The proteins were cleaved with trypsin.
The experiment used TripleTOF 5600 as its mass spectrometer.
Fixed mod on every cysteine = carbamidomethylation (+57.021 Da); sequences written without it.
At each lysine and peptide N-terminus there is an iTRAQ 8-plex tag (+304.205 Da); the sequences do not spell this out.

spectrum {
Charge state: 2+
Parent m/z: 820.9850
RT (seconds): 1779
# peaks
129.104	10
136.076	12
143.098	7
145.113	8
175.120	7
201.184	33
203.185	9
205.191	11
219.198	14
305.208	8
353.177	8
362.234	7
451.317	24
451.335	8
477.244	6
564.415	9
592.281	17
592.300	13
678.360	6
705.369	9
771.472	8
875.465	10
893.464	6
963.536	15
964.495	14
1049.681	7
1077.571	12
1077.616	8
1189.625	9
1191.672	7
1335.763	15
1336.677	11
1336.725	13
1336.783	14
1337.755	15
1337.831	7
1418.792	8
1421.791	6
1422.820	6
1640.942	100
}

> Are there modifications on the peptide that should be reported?
The answer is no.

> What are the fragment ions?
b1+ 362.234; y1+ 451.317; b3+ 592.281; b4+ 705.369; b6+ 893.464; b7+ 964.495; y7+ 1049.681; b8+ 1077.571

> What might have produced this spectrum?
1) GDDLSTAILK (confidence 0.99)